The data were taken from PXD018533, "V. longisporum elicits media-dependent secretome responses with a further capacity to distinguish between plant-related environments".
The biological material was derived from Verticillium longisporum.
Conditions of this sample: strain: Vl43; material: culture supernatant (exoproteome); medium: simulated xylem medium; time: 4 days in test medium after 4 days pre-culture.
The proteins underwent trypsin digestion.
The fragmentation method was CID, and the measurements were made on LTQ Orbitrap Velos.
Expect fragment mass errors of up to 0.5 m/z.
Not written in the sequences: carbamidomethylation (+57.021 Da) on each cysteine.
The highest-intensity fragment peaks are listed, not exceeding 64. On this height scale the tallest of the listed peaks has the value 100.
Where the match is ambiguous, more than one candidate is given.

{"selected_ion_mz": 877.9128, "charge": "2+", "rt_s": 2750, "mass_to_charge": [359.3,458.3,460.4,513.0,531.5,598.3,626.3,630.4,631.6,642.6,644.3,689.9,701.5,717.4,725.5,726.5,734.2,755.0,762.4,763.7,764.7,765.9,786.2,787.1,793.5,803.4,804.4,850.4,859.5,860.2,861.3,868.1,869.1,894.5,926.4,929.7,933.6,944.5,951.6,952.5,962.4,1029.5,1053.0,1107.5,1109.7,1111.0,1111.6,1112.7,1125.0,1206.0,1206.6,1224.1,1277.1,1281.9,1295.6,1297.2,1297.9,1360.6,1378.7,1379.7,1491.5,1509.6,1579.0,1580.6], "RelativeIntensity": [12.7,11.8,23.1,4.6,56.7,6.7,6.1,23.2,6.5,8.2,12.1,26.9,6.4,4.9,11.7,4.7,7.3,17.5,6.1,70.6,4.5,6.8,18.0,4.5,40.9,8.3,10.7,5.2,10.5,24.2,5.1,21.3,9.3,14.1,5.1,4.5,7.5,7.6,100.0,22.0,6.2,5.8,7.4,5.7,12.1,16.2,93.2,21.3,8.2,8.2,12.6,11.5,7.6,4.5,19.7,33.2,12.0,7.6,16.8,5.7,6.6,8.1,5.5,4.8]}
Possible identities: {"LN[Deamidated]GGDWCGTYVATIAR": 0.95}
Calculated monoisotopic mass: 1753.8094 Da
Mass error: +1.0 ppm
Backbone bonds with an ion: 10 of 15
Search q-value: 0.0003
From protein: Uncharacterized protein (BN1708_006741, A0A0G4KN56)
Residues: 163-178
Measured neutral mass: 1753.811 Da
Order taken from the database: L1-N2, G3-D5, I14-R16
Fragment matches: [(359.3, "y3"), (458.3, "b5"), (460.4, "y4"), (531.5, "y5"), (626.3, "b6-H2O"), (630.4, "y6"), (631.6, "y6 13C"), (644.3, "b6"), (755.0, "y14-H2O^2"), (763.7, "y14^2"), (793.5, "y7"), (804.4, "b7"), (894.5, "y8"), (933.6, "y9-H2O"), (944.5, "b9-H2O"), (951.6, "y9"), (952.5, "y9 13C"), (962.4, "b9"), (1107.5, "b10-H2O"), (1111.6, "y10"), (1112.7, "y10 13C"), (1206.6, "b11-H2O"), (1295.6, "b12"), (1297.9, "y11"), (1378.7, "b13-H2O")]